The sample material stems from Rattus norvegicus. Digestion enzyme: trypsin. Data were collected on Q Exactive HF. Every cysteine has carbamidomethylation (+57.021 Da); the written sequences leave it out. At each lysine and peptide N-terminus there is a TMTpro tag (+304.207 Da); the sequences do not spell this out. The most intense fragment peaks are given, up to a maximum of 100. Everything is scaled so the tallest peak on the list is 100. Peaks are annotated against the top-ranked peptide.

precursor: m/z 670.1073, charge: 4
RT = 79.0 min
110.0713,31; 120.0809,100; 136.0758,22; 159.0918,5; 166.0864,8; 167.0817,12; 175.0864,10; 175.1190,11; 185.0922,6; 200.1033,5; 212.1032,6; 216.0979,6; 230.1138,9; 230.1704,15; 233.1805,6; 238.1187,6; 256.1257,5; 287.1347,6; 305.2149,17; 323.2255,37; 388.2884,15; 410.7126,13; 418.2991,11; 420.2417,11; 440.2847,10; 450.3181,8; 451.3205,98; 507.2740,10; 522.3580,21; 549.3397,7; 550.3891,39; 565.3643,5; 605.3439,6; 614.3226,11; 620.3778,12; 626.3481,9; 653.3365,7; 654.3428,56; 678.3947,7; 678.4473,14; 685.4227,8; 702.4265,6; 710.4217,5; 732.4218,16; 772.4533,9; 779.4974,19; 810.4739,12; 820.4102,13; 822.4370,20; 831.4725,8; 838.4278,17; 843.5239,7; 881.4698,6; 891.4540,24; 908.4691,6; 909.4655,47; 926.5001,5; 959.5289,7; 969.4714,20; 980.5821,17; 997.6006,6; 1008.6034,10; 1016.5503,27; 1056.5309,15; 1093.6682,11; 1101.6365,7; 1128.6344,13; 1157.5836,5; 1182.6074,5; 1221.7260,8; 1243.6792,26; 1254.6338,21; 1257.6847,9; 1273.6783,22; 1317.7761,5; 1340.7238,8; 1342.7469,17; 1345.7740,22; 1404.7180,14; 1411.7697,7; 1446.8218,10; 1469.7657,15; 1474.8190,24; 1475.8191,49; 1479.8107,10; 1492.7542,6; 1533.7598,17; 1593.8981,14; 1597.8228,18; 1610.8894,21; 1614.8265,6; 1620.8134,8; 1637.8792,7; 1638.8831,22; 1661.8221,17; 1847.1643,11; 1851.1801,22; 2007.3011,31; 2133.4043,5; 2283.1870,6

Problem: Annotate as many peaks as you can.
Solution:
immonium F: 120.0809
y1: 451.3205
b3: 654.3428
b6: 909.4655
y2: 550.3891
b6-H2O: 891.4540
y4: 779.4974
tag ion: 305.2149
b5: 838.4278
b7: 1056.5309
y3: 678.4473
b5-H2O: 820.4102
b1: 420.2417
b2: 507.2740
y6: 1008.6034
a3: 626.3481
ASGA internal: 287.1347
ASG internal: 216.0979
a6: 881.4698
GAA internal: 200.1033

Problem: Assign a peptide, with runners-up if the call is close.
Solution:
- DSFPSAFASGAAQQTQTQVK | 0.99

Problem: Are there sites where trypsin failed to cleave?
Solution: No site was missed.

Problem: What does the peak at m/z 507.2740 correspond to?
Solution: m/z 507.2740 is identified as b2, representing the first 2 residues (DS), charge 1+.

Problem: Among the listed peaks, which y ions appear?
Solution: y1, y2, y3, y4 and y6.

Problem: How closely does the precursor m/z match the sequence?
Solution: The calculated m/z comes out at 670.1074, for an error of -0.1 ppm.